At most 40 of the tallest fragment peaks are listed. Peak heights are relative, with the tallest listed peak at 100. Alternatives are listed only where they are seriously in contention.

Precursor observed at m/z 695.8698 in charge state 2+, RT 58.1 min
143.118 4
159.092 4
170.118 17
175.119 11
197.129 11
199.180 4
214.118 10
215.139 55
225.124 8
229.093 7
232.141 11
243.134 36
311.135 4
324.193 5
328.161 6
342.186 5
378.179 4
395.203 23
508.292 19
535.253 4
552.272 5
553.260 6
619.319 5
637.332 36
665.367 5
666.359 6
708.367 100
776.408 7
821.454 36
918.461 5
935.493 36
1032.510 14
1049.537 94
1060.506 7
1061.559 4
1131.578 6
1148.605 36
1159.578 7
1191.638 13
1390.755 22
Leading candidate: ELVNNLAEIYGR (very high, 99%)
Precursor mass error: -0.1 ppm | Explained intensity: 83% | Backbone bonds with an ion: 10 of 11 | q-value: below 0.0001 | Protein's organism: Homo sapiens | Precursor neutral mass: 1389.725 Da | Residues whose order the peaks leave open: E1-L2
Interpreted peaks: y1 at 175.119 | y2 at 232.141 | y3 at 395.203 | y4 at 508.292 | y5 at 637.332 | y6 at 708.367 | y7 at 821.454 | y8 at 935.493 | y9 at 1049.537 | y10 at 1148.605 | b2 at 243.134 | y3-NH3 at 378.179 | y5-H2O at 619.319 | y8-NH3 at 918.461 | y9-NH3 at 1032.510 | y10-NH3 at 1131.578 | b2-H2O at 225.124 | b3-H2O at 324.193 | b5-H2O at 552.272 | b5-NH3 at 553.260 | b6-H2O at 665.367 | a2 at 215.139 | int VN at 214.118 | int NN at 229.093 | int VNN at 328.161

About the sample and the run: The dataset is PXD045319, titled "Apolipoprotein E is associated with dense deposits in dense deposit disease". The analysed material came from Homo sapiens. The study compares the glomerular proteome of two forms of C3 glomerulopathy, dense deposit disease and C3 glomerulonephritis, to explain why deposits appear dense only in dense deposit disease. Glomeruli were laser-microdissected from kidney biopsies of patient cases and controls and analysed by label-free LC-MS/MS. Sample conditions: material: laser-microdissected glomeruli (FFPE kidney biopsy); clinical group: C3 glomerulonephritis. Proteins were proteolysed with trypsin.